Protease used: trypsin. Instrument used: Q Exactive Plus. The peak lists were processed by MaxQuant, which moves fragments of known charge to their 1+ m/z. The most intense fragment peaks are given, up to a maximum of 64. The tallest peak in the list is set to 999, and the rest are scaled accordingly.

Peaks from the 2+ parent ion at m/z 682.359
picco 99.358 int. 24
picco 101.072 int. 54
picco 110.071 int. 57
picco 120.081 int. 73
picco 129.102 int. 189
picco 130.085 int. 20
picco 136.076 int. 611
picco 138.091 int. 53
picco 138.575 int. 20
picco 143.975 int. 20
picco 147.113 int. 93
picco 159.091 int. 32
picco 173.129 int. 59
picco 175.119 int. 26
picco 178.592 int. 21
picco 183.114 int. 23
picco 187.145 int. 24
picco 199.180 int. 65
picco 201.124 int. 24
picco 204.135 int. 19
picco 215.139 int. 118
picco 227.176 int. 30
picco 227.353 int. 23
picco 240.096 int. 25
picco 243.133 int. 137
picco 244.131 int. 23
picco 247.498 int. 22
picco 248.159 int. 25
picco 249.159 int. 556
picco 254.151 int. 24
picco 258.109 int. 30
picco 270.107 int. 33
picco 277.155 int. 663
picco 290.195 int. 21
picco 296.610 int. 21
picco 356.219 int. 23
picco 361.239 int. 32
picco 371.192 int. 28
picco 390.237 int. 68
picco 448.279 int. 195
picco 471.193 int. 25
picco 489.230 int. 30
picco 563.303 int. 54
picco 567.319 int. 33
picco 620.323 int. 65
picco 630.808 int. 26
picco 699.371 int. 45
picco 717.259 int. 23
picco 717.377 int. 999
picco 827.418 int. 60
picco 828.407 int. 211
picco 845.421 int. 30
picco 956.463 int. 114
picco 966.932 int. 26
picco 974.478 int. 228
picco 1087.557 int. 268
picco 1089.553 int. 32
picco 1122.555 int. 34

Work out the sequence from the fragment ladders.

With m/z 682.359 and charge 2+, the precursor has a neutral mass of 1362.703 Da.

y ladder as read from the C-terminus, with water plus a proton (19.018) as the base:
y1 147.113: +128.095 = K
y2 248.159: +101.046 = T
y3 361.239: +113.080 = L/I
y4 448.279: +87.040 = S
y5 563.303: +115.024 = perhaps D
y6 620.323: +57.020 = G
y7 717.377: +97.054 = P
y9 974.478: +257.101 = tentatively A + W, or C(+57.02) + P, or E + Q, order unknown
y10 1087.557: +113.079 = L/I
Delta (MH+ - last y): 276.15 = tentatively L/I + Y, order unknown

For the b series, read from the N-terminus and start from a proton (1.007):
b2 277.155: +276.148 = tentatively L/I + Y, order unknown
b3 390.237: +113.082 = L/I

Combined: <gap 276.148>L<gap 257.101>PG<gap 115.024>SLTK. These steps give only the mass of each gap. Mass does not tell L from I, so L stands for either.

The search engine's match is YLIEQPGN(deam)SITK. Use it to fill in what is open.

276.148 Da is YL, whose residues add up to 276.147.
257.101 Da is EQ, whose residues add up to 257.101.
115.024 Da is N(deam), whose residues add up to 115.027.
The peptide's calculated mass is 1362.703 Da.

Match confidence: 99%
Identified fragments:
101.072,Imm-Q
129.102,y_1-H2O
130.085,y_1-NH3
136.076,Imm-Y
147.113,y_1
173.129,SI-CO internal
183.114,SI-H2O internal
187.145,IT-CO internal
199.180,LI-CO internal
201.124,SI internal
215.139,IT internal
227.176,LI internal
240.096,EQ-H2O internal
243.133,IE internal
248.159,y_2
249.159,a_2
258.109,EQ internal
270.107,PGN(deam) internal
277.155,b_2
356.219,LIE internal
361.239,y_3
371.192,IEQ internal
390.237,b_3
448.279,y_4
563.303,y_5
620.323,y_6
699.371,y_7-H2O
717.377,y_7
827.418,y_8-H2O
828.407,y_8-NH3
956.463,y_9-H2O
974.478,y_9
1087.557,y_10